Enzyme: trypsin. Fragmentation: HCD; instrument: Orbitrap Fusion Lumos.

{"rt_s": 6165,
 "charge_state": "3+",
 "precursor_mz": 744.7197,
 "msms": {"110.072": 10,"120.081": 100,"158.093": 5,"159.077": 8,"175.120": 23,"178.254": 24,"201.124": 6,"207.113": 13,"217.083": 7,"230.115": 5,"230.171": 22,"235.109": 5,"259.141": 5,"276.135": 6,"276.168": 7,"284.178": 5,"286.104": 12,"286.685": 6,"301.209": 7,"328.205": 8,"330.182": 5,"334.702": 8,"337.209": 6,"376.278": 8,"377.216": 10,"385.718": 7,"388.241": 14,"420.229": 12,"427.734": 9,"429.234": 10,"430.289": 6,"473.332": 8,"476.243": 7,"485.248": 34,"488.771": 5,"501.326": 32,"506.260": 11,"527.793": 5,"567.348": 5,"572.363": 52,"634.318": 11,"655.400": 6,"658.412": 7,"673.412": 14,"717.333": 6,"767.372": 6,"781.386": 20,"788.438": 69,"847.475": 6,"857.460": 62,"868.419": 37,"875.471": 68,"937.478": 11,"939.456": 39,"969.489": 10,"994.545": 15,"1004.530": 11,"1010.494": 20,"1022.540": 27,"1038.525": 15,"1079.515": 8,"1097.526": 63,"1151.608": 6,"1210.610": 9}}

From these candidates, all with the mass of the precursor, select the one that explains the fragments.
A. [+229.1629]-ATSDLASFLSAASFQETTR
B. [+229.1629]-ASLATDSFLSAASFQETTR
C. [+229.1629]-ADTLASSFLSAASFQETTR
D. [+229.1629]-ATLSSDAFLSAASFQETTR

B, namely [+229.1629]-ASLATDSFLSAASFQETTR.

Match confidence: 99%
Fragment assignments: 175.120 is y1; 276.168 is y2; 377.216 is y3; 506.260 is y4; 634.318 is y5; 781.386 is y6; 868.419 is y7; 939.456 is y8; 1010.494 is y9; 1097.526 is y10; 1210.610 is y11; 301.209 is b1; 388.241 is b2; 501.326 is b3; 572.363 is b4; 673.412 is b5; 788.438 is b6; 875.471 is b7; 1022.540 is b8; 158.093 is y1-NH3; 259.141 is y2-NH3; 1079.515 is y10-H2O; 655.400 is b5-H2O; 857.460 is b7-H2O; 1004.530 is b8-H2O; 473.332 is a3; 847.475 is a7; 994.545 is a8; 159.077 is int(SA); 201.124 is int(SL); 207.113 is int(SF-CO); 217.083 is int(TD); 230.115 is int(SAA); 235.109 is int(SF); 276.135 is int(FQ); 120.081 is imm F; 230.171 is tag ion